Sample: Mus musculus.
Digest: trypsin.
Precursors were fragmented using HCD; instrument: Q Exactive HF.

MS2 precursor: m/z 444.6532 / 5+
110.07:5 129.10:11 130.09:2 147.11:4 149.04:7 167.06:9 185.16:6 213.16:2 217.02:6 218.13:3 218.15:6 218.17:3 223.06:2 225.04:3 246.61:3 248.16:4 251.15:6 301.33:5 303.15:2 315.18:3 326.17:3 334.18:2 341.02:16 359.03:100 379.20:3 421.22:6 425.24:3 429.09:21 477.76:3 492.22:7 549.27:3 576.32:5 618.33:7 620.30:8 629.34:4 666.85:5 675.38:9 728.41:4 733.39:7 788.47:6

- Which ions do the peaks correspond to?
  147.11 = y1 +K; 248.16 = y2 +T; 379.20 = y3 +M; 629.34 = y5 +HL; 315.18 = y5^2+; 728.41 = y6 +V; 618.33 = y11^2+; 666.85 = y12^2+ +P; 251.15 = b2 +IH; 576.32 = b5 +PVE; 675.38 = b6 +V; 788.47 = b7 +L; 129.10 = y1-H2O; 130.09 = y1-NH3; 326.17 = int(PVE); 425.24 = int(PVEV); 492.22 = int(PGAEH); 110.07 = immonium H

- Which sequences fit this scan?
  IHPVEVLVPGAEHIVHLMTK, 99%